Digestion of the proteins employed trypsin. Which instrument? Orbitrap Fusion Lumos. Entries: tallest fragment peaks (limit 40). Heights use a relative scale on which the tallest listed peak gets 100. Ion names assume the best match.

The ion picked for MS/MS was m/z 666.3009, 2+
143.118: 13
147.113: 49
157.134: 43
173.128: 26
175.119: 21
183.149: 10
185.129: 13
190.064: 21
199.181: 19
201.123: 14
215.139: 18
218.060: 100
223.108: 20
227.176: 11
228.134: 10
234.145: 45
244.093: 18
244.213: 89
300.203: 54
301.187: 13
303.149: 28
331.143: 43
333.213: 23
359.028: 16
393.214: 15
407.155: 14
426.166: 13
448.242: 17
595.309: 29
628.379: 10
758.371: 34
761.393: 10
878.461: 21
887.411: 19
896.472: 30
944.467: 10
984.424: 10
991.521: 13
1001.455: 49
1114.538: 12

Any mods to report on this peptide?
Yes. To report: carbamidomethylation on C1.

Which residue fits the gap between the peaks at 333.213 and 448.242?
Delta = 115.029; match: aspartate (D) (residue mass 115.027).

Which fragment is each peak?
- b2, 218.060
- y8, 1001.455
- y1, 147.113
- y2, 234.145
- b3, 331.143
- y6, 758.371
- y5, 595.309
- a3, 303.149
- y3, 333.213
- a2, 190.064
- y7, 887.411
- internal-NE, 244.093
- y4, 448.242
- internal-NEY, 407.155
- internal-YFD, 426.166
- y9, 1114.538
- internal-IN, 228.134
- y8-NH3, 984.424

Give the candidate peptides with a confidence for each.
1) C[Carbamidomethyl]GINEYFDVSK (99%)

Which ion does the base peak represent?
Assignment for m/z 218.060: b2, i.e. the first 2 residues (CG), charge 1+.

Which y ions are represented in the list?
y1, y2, y3, y4, y5, y6, y7, y8 and y9.

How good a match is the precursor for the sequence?
The error is +0.7 ppm relative to the theoretical m/z of 666.3005.

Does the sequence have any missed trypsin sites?
Count: 0.